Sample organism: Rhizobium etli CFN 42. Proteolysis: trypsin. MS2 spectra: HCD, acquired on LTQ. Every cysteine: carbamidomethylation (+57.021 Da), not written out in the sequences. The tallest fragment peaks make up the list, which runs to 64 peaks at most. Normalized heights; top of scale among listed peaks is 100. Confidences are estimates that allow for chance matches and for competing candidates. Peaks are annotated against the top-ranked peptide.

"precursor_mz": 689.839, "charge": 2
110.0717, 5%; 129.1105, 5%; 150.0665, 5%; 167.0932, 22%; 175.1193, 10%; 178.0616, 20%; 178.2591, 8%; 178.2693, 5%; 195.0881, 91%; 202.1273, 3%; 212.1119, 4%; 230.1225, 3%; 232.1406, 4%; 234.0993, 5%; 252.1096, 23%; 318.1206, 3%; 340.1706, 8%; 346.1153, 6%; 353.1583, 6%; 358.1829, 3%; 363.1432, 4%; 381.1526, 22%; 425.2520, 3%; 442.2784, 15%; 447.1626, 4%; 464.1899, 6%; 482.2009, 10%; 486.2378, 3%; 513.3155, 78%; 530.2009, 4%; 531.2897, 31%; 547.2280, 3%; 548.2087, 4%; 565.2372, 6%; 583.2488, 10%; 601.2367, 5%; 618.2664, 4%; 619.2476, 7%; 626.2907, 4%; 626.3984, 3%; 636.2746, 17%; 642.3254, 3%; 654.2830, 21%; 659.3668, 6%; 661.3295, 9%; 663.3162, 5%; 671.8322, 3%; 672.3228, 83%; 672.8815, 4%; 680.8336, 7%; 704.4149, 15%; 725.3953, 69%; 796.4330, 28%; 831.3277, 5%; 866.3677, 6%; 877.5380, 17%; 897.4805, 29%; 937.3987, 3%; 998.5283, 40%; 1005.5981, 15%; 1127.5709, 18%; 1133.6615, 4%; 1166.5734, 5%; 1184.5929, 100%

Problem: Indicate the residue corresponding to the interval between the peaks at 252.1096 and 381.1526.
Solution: The observed gap, 129.0430, agrees with the residue mass of glutamate (E), 129.0426.

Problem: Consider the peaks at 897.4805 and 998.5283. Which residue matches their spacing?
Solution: The spacing of 101.0478 matches threonine (T), whose residue mass is 101.0477.

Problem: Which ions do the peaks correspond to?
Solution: y12 at 1184.5929; b2 at 195.0881; y5 at 513.3155; y7 at 725.3953; y10 at 998.5283; y9 at 897.4805; y8 at 796.4330; b3 at 252.1096; b4 at 381.1526; a2 at 167.0932; b7 at 654.2830; y11 at 1127.5709; b7-H2O at 636.2746; y4 at 442.2784; b5 at 482.2009; y1 at 175.1193; b6 at 583.2488; y13++ at 661.3295; parent-H2O++ at 680.8336; a4 at 353.1583; b6-H2O at 565.2372; b9 at 866.3677; b5-H2O at 464.1899; immonium H at 110.0717; b3-H2O at 234.0993; y12-H2O at 1166.5734; y2 at 232.1406; a7 at 626.2907; b4-H2O at 363.1432; b10 at 937.3987; y4-NH3 at 425.2520

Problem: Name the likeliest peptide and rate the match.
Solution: GHGETTAPDAPIGR
Certainty: 0.99
Alternatives: n/a

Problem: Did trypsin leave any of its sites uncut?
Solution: Count: 0.

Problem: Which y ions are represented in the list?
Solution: y1, y2, y4, y5, y7, y8, y9, y10, y11, y12 and y13.